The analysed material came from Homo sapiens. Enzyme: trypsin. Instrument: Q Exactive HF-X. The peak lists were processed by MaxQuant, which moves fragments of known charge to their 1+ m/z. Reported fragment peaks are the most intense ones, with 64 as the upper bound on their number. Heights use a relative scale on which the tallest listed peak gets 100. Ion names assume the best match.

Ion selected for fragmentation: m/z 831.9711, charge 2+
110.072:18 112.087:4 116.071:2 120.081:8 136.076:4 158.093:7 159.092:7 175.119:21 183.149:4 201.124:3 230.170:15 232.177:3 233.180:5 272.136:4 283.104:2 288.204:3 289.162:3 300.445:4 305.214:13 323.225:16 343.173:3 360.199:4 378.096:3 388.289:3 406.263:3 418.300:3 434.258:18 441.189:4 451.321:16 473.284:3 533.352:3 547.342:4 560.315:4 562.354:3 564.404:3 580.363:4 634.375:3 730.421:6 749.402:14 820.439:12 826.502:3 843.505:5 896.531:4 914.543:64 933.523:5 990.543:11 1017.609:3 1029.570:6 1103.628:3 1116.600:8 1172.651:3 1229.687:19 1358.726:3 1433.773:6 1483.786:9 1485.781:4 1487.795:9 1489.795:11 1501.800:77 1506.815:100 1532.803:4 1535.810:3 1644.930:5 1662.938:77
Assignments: 1662.938 prec | 914.543 y10 | 175.119 y1 | 1229.687 y13 | 434.258 b1 | 749.402 b4 | 305.214 cleaved tag | 820.439 b5 | 990.543 b7 | 1116.600 y12 | 158.093 y1-NH3 | 1029.570 y11 | 730.421 y8 | 843.505 y9 | 933.523 b6 | 272.136 y3-NH3 | 547.342 b2 | 560.315 y6 | 112.087 immonium R-NH3 | 896.531 y10-H2O | 360.199 y4 | 343.173 y4-NH3 | 289.162 y3 | 634.375 b3 | 406.263 a1 | 1172.651 b9-H2O | 473.284 y5 | 1103.628 b8
Assignment: (+304.21)-ELSDALGISIAGGR
Assignment confidence: 99%
Mods: a TMTpro tag on the N-terminus
Chemical formula: C65[13C]7H124N18[15N]2O24
Calculated monoisotopic mass: 1661.9273 Da
Bond coverage: 12 of 13